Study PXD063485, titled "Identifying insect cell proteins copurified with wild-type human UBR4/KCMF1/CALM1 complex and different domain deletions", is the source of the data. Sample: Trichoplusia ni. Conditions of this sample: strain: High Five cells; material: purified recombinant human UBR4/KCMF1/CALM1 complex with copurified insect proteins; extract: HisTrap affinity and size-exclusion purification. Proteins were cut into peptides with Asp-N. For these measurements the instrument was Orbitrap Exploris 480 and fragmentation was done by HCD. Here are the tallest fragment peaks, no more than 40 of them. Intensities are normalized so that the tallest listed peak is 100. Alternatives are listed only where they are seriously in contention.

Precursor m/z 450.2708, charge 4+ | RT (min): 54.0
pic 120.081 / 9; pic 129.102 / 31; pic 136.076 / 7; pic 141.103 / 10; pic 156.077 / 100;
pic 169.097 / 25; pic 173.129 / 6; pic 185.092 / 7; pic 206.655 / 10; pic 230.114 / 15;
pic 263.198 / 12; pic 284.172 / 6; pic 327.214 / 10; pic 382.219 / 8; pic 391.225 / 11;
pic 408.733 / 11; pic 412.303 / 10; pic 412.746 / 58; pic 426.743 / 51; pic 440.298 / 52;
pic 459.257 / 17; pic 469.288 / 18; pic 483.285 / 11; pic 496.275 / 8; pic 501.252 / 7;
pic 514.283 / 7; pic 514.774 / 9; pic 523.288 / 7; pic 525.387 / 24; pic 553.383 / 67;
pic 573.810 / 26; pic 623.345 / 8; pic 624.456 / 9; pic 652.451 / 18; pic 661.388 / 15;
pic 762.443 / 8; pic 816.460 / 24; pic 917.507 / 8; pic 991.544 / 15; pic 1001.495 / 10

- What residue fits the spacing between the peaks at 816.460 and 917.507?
  A residue mass of 101.048, that of threonine (T), matches the observed gap of 101.047.

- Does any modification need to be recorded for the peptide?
  The answer is no.

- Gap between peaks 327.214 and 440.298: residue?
  Subtraction gives 113.084, which matches the residue mass of leucine or isoleucine (L/I) (113.084).

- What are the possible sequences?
  GRLLIVTQTPARAHKH [near certain]

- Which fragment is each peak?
  - int(PA-CO), 141.103
- y1, 156.077
- int(PA), 169.097
- int(TQ), 230.114
- y2, 284.172
- b3, 327.214
- y7^2, 408.733
- a4, 412.303
- b4, 440.298
- y8^2, 459.257
- y9-H2O^2, 514.283
- y9-NH3^2, 514.774
- y9^2, 523.288
- a5, 525.387
- b5, 553.383
- y10^2, 573.810
- y11^2, 623.345
- a6, 624.456
- b6, 652.451
- int(PARAHK), 661.388
- y7, 816.460
- y8, 917.507

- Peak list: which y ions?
  y1, y2, y7, y8, y9, y10 and y11.